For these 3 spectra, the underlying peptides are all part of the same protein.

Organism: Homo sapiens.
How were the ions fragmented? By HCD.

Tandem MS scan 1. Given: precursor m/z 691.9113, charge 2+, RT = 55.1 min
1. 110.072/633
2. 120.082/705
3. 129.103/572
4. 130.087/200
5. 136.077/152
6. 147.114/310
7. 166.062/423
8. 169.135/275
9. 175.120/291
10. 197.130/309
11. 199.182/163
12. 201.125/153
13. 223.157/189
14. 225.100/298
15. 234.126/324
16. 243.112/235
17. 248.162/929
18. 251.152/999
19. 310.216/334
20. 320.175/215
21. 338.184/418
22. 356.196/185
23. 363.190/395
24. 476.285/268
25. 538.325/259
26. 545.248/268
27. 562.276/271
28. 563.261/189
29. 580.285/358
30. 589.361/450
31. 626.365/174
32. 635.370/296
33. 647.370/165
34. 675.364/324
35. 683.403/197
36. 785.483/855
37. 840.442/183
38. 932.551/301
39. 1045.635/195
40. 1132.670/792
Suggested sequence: IHSLFPVLIDTK (confidence 99%)
Assignments: 110.072: immonium H | 120.082: immonium F | 129.103: y1-H2O+ | 130.087: y1-NH3+ | 147.114: y1+ | 169.135: int(PV-CO) | 197.130: int(PV) | 201.125: int(SL) | 223.157: a2+ | 225.100: int(HS) | 248.162: y2+ | 251.152: b2+ | 310.216: int(PVL) | 320.175: b3-H2O+ | 338.184: b3+ | 363.190: y3+ | 538.325: int(PVLID) | 589.361: y5+ | 626.365: y11-H2O++ | 635.370: y11++ | 683.403: p-NH3++ | 785.483: y7+ | 932.551: y8+ | 1045.635: y9+ | 1132.670: y10+

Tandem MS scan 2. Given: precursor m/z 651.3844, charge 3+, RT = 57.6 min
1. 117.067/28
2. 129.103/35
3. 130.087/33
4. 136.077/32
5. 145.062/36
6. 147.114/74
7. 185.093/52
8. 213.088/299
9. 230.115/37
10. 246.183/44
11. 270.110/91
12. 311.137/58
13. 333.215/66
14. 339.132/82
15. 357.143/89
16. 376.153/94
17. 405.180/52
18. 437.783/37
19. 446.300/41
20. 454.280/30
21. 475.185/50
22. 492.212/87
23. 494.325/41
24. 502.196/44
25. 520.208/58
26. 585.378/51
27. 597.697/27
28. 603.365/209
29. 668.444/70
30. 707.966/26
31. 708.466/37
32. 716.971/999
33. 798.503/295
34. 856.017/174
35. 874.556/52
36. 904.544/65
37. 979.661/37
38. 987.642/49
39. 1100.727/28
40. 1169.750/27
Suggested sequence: SGPDYPSIRPPILILSVK (confidence 99%)
Assignments: 117.067: a2+ | 129.103: y1-H2O+ | 130.087: y1-NH3+ | 136.077: immonium Y | 145.062: b2+ | 147.114: y1+ | 185.093: int(PS) | 213.088: int(PD) | 246.183: y2+ | 270.110: int(GPD) | 333.215: y3+ | 339.132: b4-H2O+ | 357.143: b4+ | 376.153: int(PDY) | 446.300: y4+ | 454.280: int(PSIR) | 492.212: a5+ | 502.196: b5-H2O+ | 520.208: b5+ | 603.365: y16+++ | 668.444: y12++ | 707.966: y13-H2O++ | 708.466: y13-H2O++ isotope | 716.971: y13++ | 798.503: y14++ | 856.017: y15++ | 904.544: y16++ | 979.661: y9+

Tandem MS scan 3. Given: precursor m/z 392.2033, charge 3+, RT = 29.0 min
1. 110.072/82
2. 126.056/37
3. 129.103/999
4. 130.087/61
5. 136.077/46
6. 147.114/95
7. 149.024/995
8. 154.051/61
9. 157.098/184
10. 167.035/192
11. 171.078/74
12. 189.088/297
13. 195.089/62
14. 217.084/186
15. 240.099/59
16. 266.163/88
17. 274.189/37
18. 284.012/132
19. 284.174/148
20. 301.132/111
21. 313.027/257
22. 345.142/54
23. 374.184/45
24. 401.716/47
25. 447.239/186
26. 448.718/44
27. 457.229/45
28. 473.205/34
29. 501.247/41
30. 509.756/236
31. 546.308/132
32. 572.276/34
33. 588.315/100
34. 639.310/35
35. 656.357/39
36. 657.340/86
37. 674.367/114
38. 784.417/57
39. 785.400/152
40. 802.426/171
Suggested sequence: GVSEQQVYHK (confidence 99%)
Assignments: 110.072: immonium H | 129.103: a2+ | 130.087: y1-NH3+ | 136.077: immonium Y | 147.114: y1+ | 157.098: b2+ | 189.088: int(SE-CO) | 217.084: int(SE) | 266.163: y2-H2O+ | 284.174: y2+ | 301.132: int(YH) | 345.142: int(SEQ) | 401.716: y6++ | 447.239: y3+ | 457.229: y7-H2O++ | 473.205: int(SEQQ) | 501.247: y8-NH3++ | 509.756: y8++ | 546.308: y4+ | 657.340: y5-NH3+ | 674.367: y5+ | 785.400: y6-NH3+ | 802.426: y6+

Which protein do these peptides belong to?
Poly(A)-specific ribonuclease PNLDC1 (PNLDC1, Q8NA58).

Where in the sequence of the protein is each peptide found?
IHSLFPVLIDTK (283-294), SGPDYPSIRPPILILSVK (411-428), GVSEQQVYHK (432-441).

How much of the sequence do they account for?
8% of the sequence (40 out of 520 residues).